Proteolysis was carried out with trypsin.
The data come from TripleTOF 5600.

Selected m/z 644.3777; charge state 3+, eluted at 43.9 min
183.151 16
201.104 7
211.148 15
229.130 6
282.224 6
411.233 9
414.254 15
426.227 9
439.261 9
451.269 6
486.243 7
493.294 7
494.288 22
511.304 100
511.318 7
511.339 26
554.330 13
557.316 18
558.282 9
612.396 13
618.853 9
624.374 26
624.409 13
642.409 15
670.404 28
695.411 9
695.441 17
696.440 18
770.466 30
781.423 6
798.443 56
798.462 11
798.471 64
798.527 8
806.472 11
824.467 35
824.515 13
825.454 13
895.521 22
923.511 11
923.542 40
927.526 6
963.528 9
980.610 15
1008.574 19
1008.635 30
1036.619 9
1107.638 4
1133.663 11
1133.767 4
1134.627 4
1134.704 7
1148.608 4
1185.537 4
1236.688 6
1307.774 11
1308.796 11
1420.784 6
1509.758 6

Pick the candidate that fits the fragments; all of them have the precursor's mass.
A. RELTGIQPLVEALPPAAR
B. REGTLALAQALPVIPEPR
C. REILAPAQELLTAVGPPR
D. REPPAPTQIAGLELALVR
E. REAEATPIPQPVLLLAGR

A, RELTGIQPLVEALPPAAR.

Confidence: almost certain
Interpreted peaks:
int. PL-CO	183.151
int. PL	211.148
y2-NH3	229.130
y4	414.254
b8-H2O++	439.261
y5-NH3	494.288
y5	511.304
b10++	554.330
b5	557.316
b11++	618.853
y6	624.374
b6	670.404
y7	695.411
b7-NH3	781.423
b7	798.443
y8-H2O	806.472
y8	824.467
b8	895.521
y9	923.542
b9	1008.574
y10	1036.619
b10	1107.638
y11	1133.663
b11	1236.688
b12	1307.774
b12 isotope	1308.796
b13	1420.784